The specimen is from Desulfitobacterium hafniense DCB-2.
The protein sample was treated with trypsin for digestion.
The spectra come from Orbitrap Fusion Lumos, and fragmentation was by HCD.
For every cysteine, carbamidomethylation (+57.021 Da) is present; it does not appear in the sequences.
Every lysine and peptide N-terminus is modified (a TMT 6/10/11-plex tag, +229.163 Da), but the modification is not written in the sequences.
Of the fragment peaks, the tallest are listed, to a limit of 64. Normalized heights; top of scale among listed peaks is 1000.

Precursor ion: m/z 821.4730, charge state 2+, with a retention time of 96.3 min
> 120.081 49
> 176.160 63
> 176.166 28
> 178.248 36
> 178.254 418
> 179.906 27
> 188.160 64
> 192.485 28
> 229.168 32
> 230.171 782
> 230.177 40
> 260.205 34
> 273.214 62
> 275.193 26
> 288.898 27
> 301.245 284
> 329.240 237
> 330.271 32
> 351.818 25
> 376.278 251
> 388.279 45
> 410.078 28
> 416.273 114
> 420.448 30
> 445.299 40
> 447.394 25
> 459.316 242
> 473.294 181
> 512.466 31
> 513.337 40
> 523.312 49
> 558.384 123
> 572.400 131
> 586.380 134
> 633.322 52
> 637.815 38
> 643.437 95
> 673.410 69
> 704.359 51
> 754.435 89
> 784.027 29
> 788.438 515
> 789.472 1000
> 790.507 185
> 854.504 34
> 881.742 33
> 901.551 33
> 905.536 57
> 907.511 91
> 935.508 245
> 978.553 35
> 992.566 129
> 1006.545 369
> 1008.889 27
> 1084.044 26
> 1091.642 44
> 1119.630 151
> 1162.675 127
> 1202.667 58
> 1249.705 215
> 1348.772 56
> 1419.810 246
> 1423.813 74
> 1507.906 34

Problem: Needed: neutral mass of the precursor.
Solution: Result 1640.931 Da; calc: (m/z − 1.00728) × 2.

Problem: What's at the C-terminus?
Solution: That is lysine (K).

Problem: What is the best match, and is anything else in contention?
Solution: VSGISDFALM(+15.99)K (confident)

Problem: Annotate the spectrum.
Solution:
* 120.081 = imm. F
* 230.171 = tag ion
* 301.245 = a1+
* 329.240 = b1+
* 376.278 = y1+
* 388.279 = a2+
* 416.273 = b2+
* 445.299 = a3+
* 459.316 = y2-CH4SO+
* 473.294 = b3+
* 523.312 = y2+
* 558.384 = a4+
* 572.400 = y3-CH4SO+
* 586.380 = b4+
* 643.437 = y4-CH4SO+
* 673.410 = b5+
* 788.438 = b6+
* 789.472 = prec-CH4SO++
* 790.507 = y5-CH4SO+
* 854.504 = y5+
* 905.536 = y6-CH4SO+
* 907.511 = a7+
* 935.508 = b7+
* 978.553 = a8+
* 992.566 = y7-CH4SO+
* 1006.545 = b8+
* 1091.642 = a9+
* 1119.630 = b9+
* 1162.675 = y9-CH4SO+
* 1202.667 = b10-CH4SO+
* 1249.705 = y10-CH4SO+

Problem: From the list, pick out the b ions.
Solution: b1, b2, b3, b4, b5, b6, b7, b8 and b9.

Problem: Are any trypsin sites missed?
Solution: Missed cleavages: none.